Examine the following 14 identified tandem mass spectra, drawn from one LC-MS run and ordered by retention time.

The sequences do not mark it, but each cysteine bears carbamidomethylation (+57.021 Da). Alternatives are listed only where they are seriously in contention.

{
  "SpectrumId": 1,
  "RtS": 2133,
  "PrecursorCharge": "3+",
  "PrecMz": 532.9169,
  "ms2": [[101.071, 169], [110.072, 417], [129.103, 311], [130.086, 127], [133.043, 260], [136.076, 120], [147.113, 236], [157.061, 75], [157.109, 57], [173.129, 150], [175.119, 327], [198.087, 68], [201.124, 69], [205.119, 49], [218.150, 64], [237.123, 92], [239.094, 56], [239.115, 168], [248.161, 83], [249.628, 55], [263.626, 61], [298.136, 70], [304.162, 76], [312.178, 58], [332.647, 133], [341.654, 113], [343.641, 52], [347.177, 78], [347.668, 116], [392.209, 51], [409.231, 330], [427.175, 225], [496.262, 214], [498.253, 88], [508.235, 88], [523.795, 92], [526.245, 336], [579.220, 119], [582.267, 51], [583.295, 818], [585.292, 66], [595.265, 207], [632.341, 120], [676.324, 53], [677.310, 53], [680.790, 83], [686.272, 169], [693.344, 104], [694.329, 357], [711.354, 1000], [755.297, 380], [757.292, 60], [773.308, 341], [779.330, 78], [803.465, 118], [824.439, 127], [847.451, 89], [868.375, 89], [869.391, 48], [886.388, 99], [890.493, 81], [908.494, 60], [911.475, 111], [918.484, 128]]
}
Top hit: HTMGVCSIQSSPHR [99%]
What each peak is: y6 at 711.354 | y5 at 583.295 | Imm-H at 110.072 | b7-H2O at 755.297 | y6-NH3 at 694.329 | b7 at 773.308 | b5 at 526.245 | y3 at 409.231 | y1 at 175.119 | Imm-C(cam) at 133.043 | b4 at 427.175 | y4 at 496.262 | Imm-Q at 101.071 | b6 at 686.272 | b2 at 239.115 | int(SI-CO) at 173.129 | y7 at 824.439 | y6-NH3++ at 347.668 | y8 at 911.475 | y6-H2O at 693.344 | b8 at 886.388 | b8-H2O at 868.375 | b5-H2O at 508.235 | a5 at 498.253 | y6-H2O++ at 347.177 | int(SI) at 201.124 | b5++ at 263.626 | y2 at 312.178 | y1-H2O at 157.109 | b6++ at 343.641 | y3-NH3 at 392.209 | y3++ at 205.119

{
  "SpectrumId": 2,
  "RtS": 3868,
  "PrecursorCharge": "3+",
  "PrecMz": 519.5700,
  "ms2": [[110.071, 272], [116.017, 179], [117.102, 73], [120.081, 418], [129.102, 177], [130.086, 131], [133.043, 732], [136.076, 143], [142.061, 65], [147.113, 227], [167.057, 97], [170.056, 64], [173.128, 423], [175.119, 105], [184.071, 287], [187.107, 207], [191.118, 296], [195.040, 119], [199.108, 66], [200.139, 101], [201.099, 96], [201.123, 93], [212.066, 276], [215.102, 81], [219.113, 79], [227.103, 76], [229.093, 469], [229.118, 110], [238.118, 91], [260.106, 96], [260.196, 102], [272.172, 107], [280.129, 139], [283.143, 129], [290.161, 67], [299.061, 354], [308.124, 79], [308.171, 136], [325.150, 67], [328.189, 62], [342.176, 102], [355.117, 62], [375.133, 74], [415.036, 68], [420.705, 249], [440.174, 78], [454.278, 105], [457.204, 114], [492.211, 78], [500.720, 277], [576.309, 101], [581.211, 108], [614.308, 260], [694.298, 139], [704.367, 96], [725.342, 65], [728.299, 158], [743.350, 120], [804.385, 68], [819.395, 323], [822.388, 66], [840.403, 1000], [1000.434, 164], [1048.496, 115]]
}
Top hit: NNIDVCPECGHLK picked at isotope +1 [90%]
What each peak is: y7 at 840.403 | Imm-C(cam) at 133.043 | b2 at 229.093 | y8++ at 500.720 | b2-NH3 at 212.066 | Imm-H at 110.071 | y5 at 614.308 | y7++ at 420.705 | y1 at 147.113 | y1-H2O at 129.102 | y8 at 1000.434 | int(PECGHL) at 694.298 | int(GHL) at 308.171 | y1-NH3 at 130.086 | y6 at 743.350 | b4 at 457.204 | int(PECGH) at 581.211 | y4 at 454.278 | y2 at 260.196 | b3 at 342.176 | a2 at 201.099 | y8-NH3++ at 492.211 | b4-NH3 at 440.174 | int(DVC) at 375.133 | b3-NH3 at 325.150 | y7-H2O at 822.388 | y6-H2O at 725.342 | int(IDV) at 328.189 | int(CGH) at 355.117

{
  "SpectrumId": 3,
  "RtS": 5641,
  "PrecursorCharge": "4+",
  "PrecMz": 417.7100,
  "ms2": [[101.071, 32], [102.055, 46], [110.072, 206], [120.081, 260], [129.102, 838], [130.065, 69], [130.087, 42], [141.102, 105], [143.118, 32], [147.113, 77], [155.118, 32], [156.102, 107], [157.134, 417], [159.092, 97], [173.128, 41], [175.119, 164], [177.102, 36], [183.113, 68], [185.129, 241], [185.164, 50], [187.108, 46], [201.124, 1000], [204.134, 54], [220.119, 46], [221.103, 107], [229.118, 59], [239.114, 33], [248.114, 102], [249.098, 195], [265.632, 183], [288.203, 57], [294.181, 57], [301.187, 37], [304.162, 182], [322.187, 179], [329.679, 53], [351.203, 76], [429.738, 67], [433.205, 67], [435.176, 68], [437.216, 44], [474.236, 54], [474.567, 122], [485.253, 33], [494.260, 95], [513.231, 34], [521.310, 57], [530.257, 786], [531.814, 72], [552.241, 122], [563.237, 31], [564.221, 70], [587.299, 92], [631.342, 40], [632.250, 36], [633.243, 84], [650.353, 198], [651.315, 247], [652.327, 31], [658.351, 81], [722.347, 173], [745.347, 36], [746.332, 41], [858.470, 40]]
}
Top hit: DIQHWESLKPEER picked at isotope +1 [90%]
What each peak is: a2 at 201.124 | y4 at 530.257 | Imm-H at 110.072 | y4++ at 265.632 | y2 at 304.162 | y1 at 175.119 | Imm-W at 159.092 | y8++ at 494.260 | y9++ at 587.299 | y5 at 658.351 | y3 at 433.205 | y7++ at 429.738 | b2 at 229.118 | y5++ at 329.679 | y5+++ at 220.119 | Imm-E at 102.055 | y7 at 858.470 | y4-NH3 at 513.231 | y8-H2O++ at 485.253 | Imm-Q at 101.071

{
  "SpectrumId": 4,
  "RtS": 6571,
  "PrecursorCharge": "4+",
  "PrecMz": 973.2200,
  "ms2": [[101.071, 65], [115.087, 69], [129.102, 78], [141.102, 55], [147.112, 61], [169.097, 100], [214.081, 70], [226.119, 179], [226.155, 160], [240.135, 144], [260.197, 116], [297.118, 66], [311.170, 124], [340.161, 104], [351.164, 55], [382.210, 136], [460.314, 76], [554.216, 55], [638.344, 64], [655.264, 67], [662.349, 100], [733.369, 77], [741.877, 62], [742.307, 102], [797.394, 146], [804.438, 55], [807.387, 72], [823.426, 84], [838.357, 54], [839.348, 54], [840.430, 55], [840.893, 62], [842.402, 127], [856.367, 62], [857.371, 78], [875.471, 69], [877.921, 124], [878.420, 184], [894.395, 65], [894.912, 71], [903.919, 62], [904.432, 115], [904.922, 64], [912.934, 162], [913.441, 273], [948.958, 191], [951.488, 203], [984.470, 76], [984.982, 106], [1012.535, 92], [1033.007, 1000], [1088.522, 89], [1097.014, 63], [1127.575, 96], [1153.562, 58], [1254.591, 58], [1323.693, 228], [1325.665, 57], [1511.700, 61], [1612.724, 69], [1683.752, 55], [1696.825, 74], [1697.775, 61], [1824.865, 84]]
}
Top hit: GSSPQNTTTPKPSVEGQQPAAAAACEPVDHAQSESILK picked at isotope +1 [85%]
What each peak is: y20++ at 1033.007 | y17++ at 913.441 | y12 at 1323.693 | y18++ at 948.958 | y16++ isotope at 878.420 | int(PQ) at 226.119 | b18++ at 912.934 | int(PK) at 226.155 | int(PAA) at 240.135 | int(PAAAA) at 382.210 | y15++ at 842.402 | int(PAAA) at 311.170 | y16++ at 877.921 | y2 at 260.197 | b18-NH3++ at 904.432 | int(PQN) at 340.161 | int(PA) at 169.097 | y12++ at 662.349 | y10 at 1127.575 | y9 at 1012.535 | y21-NH3++ at 1088.522 | b18 at 1824.865 | y1-H2O at 129.102 | b9-NH3 at 857.371 | y4 at 460.314 | y19++ at 984.470 | b17 at 1696.825 | b3-H2O at 214.081 | y8 at 875.471 | b7-NH3 at 655.264 | Imm-Q at 101.071 | y17-NH3++ at 904.922 | y21++ at 1097.014 | b9-H2O at 856.367 | b18-H2O++ at 903.919 | y1 at 147.112 | b6-NH3 at 554.216 | y7 at 804.438 | int(PA-CO) at 141.102

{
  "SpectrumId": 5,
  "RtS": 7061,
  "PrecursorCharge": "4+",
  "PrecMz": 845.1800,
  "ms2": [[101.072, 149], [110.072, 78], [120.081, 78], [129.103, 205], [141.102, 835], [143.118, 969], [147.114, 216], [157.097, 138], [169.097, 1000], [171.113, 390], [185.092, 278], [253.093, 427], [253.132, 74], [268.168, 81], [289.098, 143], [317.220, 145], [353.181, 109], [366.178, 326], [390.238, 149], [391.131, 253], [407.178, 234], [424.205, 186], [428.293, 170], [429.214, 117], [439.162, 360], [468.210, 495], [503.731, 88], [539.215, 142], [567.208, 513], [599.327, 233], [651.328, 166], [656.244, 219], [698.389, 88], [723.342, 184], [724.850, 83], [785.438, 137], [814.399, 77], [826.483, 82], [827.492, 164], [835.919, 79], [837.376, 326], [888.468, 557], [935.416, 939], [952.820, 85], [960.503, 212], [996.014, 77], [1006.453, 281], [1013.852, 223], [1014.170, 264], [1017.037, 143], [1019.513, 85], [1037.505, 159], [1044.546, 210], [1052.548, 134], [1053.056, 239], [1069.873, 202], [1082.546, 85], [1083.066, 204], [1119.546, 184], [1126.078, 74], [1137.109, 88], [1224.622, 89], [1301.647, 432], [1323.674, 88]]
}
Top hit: AVPAPSPGPTHNSPELGRPPAAGVLAPDMSDKDK picked at isotope +1 [85%]
What each peak is: a2 at 143.118 | y8 at 935.416 | y8++ at 468.210 | b2 at 171.113 | y9 at 1006.453 | y1 at 147.114 | y19-H2O++ at 960.503 | y1-H2O at 129.103 | y10 at 1119.546 | y6 at 723.342 | y3 at 390.238 | int(PAPS) at 353.181 | y9++ at 503.731 | y21++ at 1082.546 | b3 at 268.168 | Imm-H at 110.072 | y22++ at 1126.078 | y4++ at 253.132

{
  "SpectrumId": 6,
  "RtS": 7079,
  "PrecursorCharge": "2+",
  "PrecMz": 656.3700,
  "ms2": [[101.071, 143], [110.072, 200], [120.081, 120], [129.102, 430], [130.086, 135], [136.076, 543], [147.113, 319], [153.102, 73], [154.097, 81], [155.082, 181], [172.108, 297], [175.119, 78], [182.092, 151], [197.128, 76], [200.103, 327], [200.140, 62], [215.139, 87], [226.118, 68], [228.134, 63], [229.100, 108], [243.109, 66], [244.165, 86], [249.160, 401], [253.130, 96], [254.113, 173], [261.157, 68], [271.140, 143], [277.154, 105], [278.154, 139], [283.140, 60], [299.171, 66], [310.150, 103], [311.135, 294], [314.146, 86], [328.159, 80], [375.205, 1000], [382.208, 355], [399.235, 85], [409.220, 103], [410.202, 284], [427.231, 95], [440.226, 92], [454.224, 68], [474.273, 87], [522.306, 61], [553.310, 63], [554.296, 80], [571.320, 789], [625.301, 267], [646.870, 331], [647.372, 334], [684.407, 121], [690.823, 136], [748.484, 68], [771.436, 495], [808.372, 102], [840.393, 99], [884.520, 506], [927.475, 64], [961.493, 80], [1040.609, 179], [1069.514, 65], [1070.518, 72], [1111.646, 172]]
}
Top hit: QAAGVISLPVGGNK picked at isotope +1 [90%]
What each peak is: y6 at 571.320 | y9 at 884.520 | y8 at 771.436 | y1-H2O at 129.102 | precursor-H2O++ isotope at 647.372 | precursor-H2O++ at 646.870 | b2 at 200.103 | y1 at 147.113 | a2 at 172.108 | b4-NH3 at 311.135 | b5-NH3 at 410.202 | y11 at 1040.609 | b3-NH3 at 254.113 | y12 at 1111.646 | b2-H2O at 182.092 | a1 at 101.071 | b3 at 271.140 | y1-NH3 at 130.086 | y7 at 684.407 | b5-H2O at 409.220 | b4-H2O at 310.150 | b3-H2O at 253.130 | b5 at 427.231 | a5 at 399.235 | y6-NH3 at 554.296 | b4 at 328.159 | int(PV) at 197.128 | y2 at 261.157 | int(AAGV) at 299.171 | int(AGV) at 228.134 | b6-H2O at 522.306

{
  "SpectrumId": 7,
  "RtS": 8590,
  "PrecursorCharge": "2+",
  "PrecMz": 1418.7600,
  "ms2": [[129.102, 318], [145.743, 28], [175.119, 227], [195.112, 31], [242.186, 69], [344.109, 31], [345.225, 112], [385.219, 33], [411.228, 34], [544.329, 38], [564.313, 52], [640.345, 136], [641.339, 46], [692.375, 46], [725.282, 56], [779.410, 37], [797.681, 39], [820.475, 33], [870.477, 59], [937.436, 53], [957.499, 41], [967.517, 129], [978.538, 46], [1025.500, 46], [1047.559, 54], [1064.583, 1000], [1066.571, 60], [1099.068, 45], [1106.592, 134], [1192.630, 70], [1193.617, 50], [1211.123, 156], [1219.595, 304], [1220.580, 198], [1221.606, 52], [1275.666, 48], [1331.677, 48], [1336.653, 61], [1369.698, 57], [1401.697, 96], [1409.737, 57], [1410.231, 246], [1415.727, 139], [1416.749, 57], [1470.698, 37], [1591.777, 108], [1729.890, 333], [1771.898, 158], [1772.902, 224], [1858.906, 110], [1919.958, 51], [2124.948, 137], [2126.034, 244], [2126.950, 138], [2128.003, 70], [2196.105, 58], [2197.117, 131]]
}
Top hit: (carb)-MLKPQPLQQPSQPQQPPPTQQAVAR [90%]
What each peak is: y10 at 1064.583 | y16 at 1729.890 | precursor-NH3++ at 1410.231 | y1 at 175.119 | b15 at 1772.902 | b21++ at 1211.123 | y9 at 967.517 | y3 at 345.225 | y11 at 1192.630 | int(LK) at 242.186 | y8 at 870.477 | precursor-H2O++ at 1409.737 | y10-NH3 at 1047.559 | int(PQPLQ) at 564.313 | b24++ at 1331.677 | int(PQPLQQ) at 692.375 | b5 at 641.339 | y5 at 544.329 | int(PP) at 195.112

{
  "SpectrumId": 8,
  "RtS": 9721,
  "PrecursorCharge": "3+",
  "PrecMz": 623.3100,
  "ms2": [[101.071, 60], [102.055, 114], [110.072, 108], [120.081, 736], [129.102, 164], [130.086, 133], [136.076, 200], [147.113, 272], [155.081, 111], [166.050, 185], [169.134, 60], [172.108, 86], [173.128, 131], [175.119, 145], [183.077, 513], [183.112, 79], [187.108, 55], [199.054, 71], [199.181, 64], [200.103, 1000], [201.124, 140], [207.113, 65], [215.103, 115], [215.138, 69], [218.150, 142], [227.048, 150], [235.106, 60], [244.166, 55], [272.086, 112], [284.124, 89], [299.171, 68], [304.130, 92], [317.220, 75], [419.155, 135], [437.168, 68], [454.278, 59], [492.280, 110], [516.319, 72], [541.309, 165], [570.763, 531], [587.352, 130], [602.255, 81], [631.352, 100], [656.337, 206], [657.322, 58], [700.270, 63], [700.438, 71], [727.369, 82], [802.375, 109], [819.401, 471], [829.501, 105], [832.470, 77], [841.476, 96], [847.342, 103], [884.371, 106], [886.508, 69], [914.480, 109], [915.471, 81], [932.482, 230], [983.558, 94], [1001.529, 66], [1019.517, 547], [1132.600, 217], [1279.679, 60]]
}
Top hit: AQVDSSFLSLYDSHVAK picked at isotope +1 [90%]
What each peak is: b2 at 200.103 | Imm-F at 120.081 | y9 at 1019.517 | b2-NH3 at 183.077 | y7 at 819.401 | y1 at 147.113 | y8 at 932.482 | y10 at 1132.600 | y6 at 656.337 | Imm-Y at 136.076 | y5 at 541.309 | y1-H2O at 129.102 | y2 at 218.150 | y2-NH3 at 201.124 | y1-NH3 at 130.086 | int(VD) at 215.103 | y7-NH3 at 802.375 | y8-H2O at 914.480 | Imm-H at 110.072 | a2 at 172.108 | y13++ at 727.369 | y3 at 317.220 | b3 at 299.171 | int(DSSF) at 437.168 | int(SF-CO) at 207.113 | Imm-Q at 101.071 | int(SF) at 235.106 | y11 at 1279.679 | y4 at 454.278 | int(VD-CO) at 187.108

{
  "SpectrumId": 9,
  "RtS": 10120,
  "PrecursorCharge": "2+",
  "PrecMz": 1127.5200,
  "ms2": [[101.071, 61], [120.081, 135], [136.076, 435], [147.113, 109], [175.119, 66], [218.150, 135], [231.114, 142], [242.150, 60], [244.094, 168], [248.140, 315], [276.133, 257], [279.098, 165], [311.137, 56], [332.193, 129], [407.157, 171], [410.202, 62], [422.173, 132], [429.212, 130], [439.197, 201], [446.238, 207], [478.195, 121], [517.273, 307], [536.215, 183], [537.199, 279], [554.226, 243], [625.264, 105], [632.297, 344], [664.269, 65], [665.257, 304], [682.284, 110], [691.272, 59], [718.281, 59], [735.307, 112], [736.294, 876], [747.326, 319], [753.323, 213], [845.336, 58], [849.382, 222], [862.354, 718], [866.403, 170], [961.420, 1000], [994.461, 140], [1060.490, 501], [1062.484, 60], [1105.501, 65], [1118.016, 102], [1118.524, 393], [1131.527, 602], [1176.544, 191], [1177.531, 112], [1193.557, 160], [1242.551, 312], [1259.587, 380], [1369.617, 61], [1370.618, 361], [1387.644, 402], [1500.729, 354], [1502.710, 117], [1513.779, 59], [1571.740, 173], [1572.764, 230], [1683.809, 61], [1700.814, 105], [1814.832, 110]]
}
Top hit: QFYDQALQQAVVDDDANNAK picked at isotope +1 [90%]
What each peak is: y9 at 961.420 | b6-NH3 at 736.294 | y8 at 862.354 | y11 at 1131.527 | y10 at 1060.490 | Imm-Y at 136.076 | y13 at 1387.644 | precursor-H2O++ isotope at 1118.524 | y12 at 1259.587 | y13-NH3 at 1370.618 | y14 at 1500.729 | y6 at 632.297 | y7 at 747.326 | a2 at 248.140 | y12-NH3 at 1242.551 | y5 at 517.273 | b5-NH3 at 665.257 | b4-NH3 at 537.199 | b2 at 276.133 | b4 at 554.226 | b7-NH3 at 849.382 | b6 at 753.323 | y4 at 446.238 | b3 at 439.197 | b4-H2O at 536.215 | int(YDQ) at 407.157 | b7 at 866.403 | int(DQ) at 244.094 | int(YD) at 279.098 | b10 at 1193.557 | b8 at 994.461 | y2 at 218.150 | Imm-F at 120.081 | b3-NH3 at 422.173 | y4-NH3 at 429.212 | y3 at 332.193 | int(YDQA) at 478.195 | b6-H2O at 735.307 | b5 at 682.284 | y1 at 147.113 | precursor-H2O++ at 1118.016 | b5-H2O at 664.269 | b9-NH3 at 1105.501 | a1 at 101.071 | int(LQ) at 242.150 | int(FY) at 311.137

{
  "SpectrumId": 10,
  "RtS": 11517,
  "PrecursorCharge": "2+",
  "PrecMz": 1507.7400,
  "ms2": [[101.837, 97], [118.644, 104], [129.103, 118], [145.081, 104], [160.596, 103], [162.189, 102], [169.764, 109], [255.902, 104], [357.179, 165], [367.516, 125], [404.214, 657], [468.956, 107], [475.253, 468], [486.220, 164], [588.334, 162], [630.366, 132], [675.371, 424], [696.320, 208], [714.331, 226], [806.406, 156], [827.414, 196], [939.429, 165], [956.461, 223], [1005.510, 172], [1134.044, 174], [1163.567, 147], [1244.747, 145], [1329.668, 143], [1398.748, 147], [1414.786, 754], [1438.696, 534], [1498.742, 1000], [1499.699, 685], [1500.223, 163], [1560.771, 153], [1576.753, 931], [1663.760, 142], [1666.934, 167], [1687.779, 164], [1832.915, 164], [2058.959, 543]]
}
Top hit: EVELNELEPEKQPMNAASGAAMSLAGAEK [90%]
What each peak is: precursor-H2O++ at 1498.742 | y17 at 1576.753 | y4 at 404.214 | y21 at 2058.959 | b12 at 1438.696 | y5 at 475.253 | y7 at 675.371 | b6 at 714.331 | b8 at 956.461 | b6-H2O at 696.320 | b7 at 827.414 | y11 at 1005.510 | b8-NH3 at 939.429 | int(ELN) at 357.179 | int(ELNE) at 486.220 | y19 at 1832.915 | y18-NH3 at 1687.779 | y6 at 588.334 | y8 at 806.406 | y13 at 1163.567 | y1-H2O at 129.103

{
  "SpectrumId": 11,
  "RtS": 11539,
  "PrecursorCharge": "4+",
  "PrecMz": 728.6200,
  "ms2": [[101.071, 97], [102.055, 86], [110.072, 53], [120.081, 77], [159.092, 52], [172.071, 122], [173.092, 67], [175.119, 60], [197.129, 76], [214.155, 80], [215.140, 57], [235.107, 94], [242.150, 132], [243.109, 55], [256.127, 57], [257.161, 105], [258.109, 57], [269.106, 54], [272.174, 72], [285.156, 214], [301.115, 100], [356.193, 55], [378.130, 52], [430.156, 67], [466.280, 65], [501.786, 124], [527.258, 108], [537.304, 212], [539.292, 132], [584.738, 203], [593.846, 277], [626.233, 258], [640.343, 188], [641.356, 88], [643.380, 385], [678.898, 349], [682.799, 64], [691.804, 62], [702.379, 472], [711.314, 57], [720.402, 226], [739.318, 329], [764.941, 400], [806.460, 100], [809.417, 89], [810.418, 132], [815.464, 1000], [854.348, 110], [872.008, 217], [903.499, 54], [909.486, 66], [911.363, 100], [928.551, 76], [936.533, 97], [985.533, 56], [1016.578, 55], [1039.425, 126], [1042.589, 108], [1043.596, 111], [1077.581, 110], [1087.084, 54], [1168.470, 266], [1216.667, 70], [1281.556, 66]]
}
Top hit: HMDGGQIDGQEITATAVLAPWPRPPPR picked at isotope +1 [90%]
What each peak is: y15++ at 815.464 | y14++ at 764.941 | y11++ at 643.380 | y12++ at 678.898 | b7 at 739.318 | y10++ at 593.846 | b11 at 1168.470 | b6 at 626.233 | y16++ at 872.008 | y9++ at 537.304 | b11++ at 584.738 | int(QI) at 242.150 | b10 at 1039.425 | y8++ at 501.786 | b8 at 854.348 | y20-H2O++ at 1077.581 | b9 at 911.363 | y15-H2O++ at 806.460 | int(DGQ) at 301.115 | Imm-Q at 101.071 | y17++ at 936.533 | Imm-E at 102.055 | int(QI-CO) at 214.155 | int(IT-H2O) at 197.129 | y2 at 272.174 | int(TA) at 173.092 | int(DGQE) at 430.156 | b12 at 1281.556 | y4 at 466.280 | b13-H2O++ at 682.799 | b13++ at 691.804 | y1 at 175.119 | int(QE) at 258.109 | int(IT) at 215.140 | y8-NH3 at 985.533 | int(GGQ) at 243.109 | int(GGQI) at 356.193 | b2 at 269.106 | Imm-H at 110.072 | Imm-W at 159.092

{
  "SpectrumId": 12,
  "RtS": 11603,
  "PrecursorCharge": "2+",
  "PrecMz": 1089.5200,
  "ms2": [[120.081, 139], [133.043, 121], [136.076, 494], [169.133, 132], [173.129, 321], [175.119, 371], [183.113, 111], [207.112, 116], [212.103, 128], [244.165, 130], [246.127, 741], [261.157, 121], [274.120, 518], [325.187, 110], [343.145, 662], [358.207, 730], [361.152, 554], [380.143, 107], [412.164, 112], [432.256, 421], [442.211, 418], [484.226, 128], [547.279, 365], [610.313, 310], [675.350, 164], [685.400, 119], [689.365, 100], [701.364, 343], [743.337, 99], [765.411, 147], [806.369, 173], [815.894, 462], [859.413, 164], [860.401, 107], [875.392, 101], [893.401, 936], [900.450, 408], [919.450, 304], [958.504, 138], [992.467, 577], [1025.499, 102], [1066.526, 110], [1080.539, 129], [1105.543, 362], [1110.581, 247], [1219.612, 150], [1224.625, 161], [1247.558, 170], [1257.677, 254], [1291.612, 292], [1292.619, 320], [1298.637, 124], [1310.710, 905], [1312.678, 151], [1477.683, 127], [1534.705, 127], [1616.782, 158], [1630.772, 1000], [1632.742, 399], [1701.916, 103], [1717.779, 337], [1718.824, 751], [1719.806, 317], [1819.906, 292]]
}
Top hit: CLSVSPGGQWLVSGSDDGSLR picked at isotope +1 [90%]
What each peak is: b16 at 1630.772 | y9 at 893.401 | a2 at 246.127 | y3-NH3 at 358.207 | b3-H2O at 343.145 | y10 at 992.467 | b3 at 361.152 | b2 at 274.120 | y16++ at 815.894 | y4 at 432.256 | b4-H2O at 442.211 | y1 at 175.119 | y5 at 547.279 | y11 at 1105.543 | y12 isotope at 1292.619 | y12 at 1291.612 | y8 at 806.369 | y17++ at 859.413 | int(PGG) at 212.103 | a1 at 133.043 | y9-H2O at 875.392

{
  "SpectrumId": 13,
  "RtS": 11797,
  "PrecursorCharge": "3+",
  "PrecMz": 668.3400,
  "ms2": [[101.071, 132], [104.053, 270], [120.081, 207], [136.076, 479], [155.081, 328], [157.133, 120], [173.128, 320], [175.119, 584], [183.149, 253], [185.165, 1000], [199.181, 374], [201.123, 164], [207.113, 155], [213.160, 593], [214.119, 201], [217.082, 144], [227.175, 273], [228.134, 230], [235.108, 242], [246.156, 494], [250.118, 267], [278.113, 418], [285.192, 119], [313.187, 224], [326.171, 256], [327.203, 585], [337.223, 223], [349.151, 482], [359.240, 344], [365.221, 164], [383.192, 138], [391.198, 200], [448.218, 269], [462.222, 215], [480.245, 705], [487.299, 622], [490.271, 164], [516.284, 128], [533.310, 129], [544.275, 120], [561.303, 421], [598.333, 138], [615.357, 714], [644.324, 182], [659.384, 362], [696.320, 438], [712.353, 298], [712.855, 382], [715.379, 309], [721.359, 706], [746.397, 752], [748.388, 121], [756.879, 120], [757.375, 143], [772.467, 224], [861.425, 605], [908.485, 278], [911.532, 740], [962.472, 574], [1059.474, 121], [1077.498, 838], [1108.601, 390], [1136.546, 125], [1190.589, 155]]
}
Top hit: VLNYAPGPLDTDMQQLAR picked at isotope +1 [90%]
What each peak is: a2 at 185.165 | y9 at 1077.498 | y6 at 746.397 | y5 at 615.357 | y13++ at 721.359 | int(PGPLD) at 480.245 | y4 at 487.299 | y7 at 861.425 | b2 at 213.160 | b3 at 327.203 | y1 at 175.119 | y8 at 962.472 | y2 at 246.156 | int(NYA) at 349.151 | Imm-Y at 136.076 | b5 at 561.303 | int(NY) at 278.113 | y13-H2O++ isotope at 712.855 | y3 at 359.240 | int(PG) at 155.081 | b7 at 715.379 | y13-H2O++ at 712.353 | b9-NH3 at 908.485 | Imm-M at 104.053 | int(NY-CO) at 250.118 | int(PLD) at 326.171 | int(YA) at 235.108 | int(LN) at 228.134 | int(QLA) at 313.187 | int(LNY) at 391.198 | y11++ at 644.324 | b4 at 490.271 | int(PGPL) at 365.221 | int(YA-CO) at 207.113 | y10 at 1190.589 | int(DT) at 217.082 | y14++ isotope at 757.375 | y5-NH3 at 598.333 | int(GPLD) at 383.192 | Imm-Q at 101.071 | a5 at 533.310 | y14++ at 756.879 | b5-NH3 at 544.275

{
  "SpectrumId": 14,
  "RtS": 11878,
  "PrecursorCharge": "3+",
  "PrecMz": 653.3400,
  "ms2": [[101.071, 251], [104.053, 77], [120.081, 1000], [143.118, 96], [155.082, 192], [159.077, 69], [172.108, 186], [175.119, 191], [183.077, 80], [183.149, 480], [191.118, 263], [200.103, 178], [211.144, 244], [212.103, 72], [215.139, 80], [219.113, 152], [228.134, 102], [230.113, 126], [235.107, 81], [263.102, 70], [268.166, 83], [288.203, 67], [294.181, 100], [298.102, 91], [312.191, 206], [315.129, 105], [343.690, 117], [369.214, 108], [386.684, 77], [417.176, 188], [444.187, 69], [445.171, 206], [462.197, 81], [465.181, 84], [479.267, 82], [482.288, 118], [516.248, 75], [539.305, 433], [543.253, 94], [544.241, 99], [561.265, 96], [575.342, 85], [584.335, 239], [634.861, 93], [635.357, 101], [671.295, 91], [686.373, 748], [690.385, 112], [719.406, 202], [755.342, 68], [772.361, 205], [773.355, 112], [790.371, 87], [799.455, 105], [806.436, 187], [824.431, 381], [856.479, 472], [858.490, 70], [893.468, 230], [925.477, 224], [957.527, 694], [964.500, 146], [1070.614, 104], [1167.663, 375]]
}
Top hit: QADFVQTPITGIFGGHIR picked at isotope +1 [85%]
What each peak is: Imm-F at 120.081 | y6 at 686.373 | y9 at 957.527 | int(PI-CO) at 183.149 | y8 at 856.479 | y5 at 539.305 | y11 at 1167.663 | a1 at 101.071 | int(PI) at 211.144 | y11++ at 584.335 | b4-NH3 at 445.171 | int(TPI) at 312.191 | b7-H2O at 772.361 | y1 at 175.119 | a2 at 172.108 | b2 at 200.103 | int(QT) at 230.113 | y4 at 482.288 | y6++ at 343.690 | int(PITG) at 369.214 | y7 at 799.455 | b3 at 315.129 | y10 at 1070.614 | int(VQ) at 228.134 | y12++ isotope at 635.357 | int(TPI-H2O) at 294.181 | b5-NH3 at 544.241 | b5 at 561.265 | b5-H2O at 543.253 | y12++ at 634.861 | b3-NH3 at 298.102 | b7 at 790.371 | y9++ at 479.267 | b4 at 462.197 | int(DF-CO) at 235.107 | b2-NH3 at 183.077 | int(IT) at 215.139 | int(QT-H2O) at 212.103 | int(DF) at 263.102 | b4-H2O at 444.187 | int(TG) at 159.077 | y2 at 288.203

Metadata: The sample analysed here came from Homo sapiens. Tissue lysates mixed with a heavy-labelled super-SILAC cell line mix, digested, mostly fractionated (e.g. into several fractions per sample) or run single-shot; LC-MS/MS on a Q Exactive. Digestion: trypsin. Fragmentation was done with HCD.